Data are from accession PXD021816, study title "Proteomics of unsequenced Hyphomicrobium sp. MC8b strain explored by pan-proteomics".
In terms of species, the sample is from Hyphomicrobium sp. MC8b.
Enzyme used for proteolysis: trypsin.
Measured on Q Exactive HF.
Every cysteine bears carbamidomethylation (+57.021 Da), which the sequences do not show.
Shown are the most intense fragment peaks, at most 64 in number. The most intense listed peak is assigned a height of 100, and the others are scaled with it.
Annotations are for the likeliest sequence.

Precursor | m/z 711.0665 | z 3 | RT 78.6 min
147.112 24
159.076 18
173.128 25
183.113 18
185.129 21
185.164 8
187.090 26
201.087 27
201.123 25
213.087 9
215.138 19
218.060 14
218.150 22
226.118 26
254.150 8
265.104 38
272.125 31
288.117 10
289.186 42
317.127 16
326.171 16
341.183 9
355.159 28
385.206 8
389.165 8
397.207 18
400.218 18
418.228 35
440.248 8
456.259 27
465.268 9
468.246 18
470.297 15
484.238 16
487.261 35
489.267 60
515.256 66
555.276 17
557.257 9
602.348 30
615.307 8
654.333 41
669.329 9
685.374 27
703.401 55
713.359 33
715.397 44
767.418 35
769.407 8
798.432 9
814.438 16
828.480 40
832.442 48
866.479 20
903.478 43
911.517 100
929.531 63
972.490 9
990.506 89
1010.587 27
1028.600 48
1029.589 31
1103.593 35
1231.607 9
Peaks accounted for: no ion series assigned
Peptide matches: no peptide assigned
Measured neutral mass: 2130.178 Da